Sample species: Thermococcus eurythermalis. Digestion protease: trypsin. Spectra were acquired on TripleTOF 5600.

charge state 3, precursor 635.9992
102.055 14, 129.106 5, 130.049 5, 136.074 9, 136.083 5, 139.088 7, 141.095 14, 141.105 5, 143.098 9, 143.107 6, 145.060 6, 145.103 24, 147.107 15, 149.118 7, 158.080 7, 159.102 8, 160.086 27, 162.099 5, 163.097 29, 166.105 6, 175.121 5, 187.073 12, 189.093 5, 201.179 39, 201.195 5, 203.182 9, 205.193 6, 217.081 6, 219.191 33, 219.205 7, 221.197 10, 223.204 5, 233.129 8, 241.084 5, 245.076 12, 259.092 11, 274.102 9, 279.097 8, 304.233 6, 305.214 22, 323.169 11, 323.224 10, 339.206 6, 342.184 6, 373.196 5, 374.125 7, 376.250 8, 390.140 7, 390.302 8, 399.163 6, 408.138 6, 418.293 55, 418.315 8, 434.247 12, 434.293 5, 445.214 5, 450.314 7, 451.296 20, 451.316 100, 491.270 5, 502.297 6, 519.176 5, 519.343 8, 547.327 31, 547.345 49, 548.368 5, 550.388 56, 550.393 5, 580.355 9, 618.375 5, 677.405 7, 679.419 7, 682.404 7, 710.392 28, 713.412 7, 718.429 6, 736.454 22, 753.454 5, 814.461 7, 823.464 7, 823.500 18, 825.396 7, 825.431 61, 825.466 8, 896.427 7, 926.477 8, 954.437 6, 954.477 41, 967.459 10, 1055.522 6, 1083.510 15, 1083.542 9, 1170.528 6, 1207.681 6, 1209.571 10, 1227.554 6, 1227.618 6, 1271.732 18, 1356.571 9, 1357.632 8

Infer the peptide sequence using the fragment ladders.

With m/z 635.9992 and charge 3+, the precursor has a neutral mass of 1904.976 Da.

Beginning at water plus a proton (19.018), read the y ions from the C-terminus:
y1 451.316: +432.298 = K(+304.21)
y2 550.388: +99.072 = V
y3 679.419: +129.031 = E
y4 736.454: +57.035 = G
From the end of the y ladder to the whole peptide (MH+): 1169.53 = a gap that this step does not resolve

b ladder from the N-terminus, baseline proton = 1.007:
b1 418.293: +417.286 = L/I with the terminal +304.21
b2 547.345: +129.052 = E
b3 710.392: +163.047 = Y
b4 825.431: +115.039 = D
b5 954.477: +129.046 = E
b6 1083.510: +129.033 = E
b7 1170.528: +87.018 = S
b8 1227.554: +57.026 = G
MH+ minus water minus the last b ion: 660.42 = a gap that this step does not resolve

The matched sequence, [iTRAQ8plex]-IEYDEESGEVK[iTRAQ8plex], has a theoretical mass of 1904.983 Da. The masses do not tell L from I, so that choice is not read from the ladders.

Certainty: 99%
Assigned peaks:
451.316	y1 +K[iTRAQ8plex]
550.388	y2 +V
679.419	y3 +E
736.454	y4 +G
418.293	b1 +[iTRAQ8plex]-I
547.345	b2 +E
710.392	b3 +Y
825.431	b4 +D
954.477	b5 +E
1083.510	b6 +E
1170.528	b7 +S
1227.554	b8 +G
434.293	y1-NH3
718.429	y4-H2O
1209.571	b8-H2O
390.302	a1
519.343	a2
682.404	a3
926.477	a5
1055.522	a6
274.102	int ESG
408.138	int EYD
102.055	imm(E)
136.074	imm(Y)
305.214	whole tag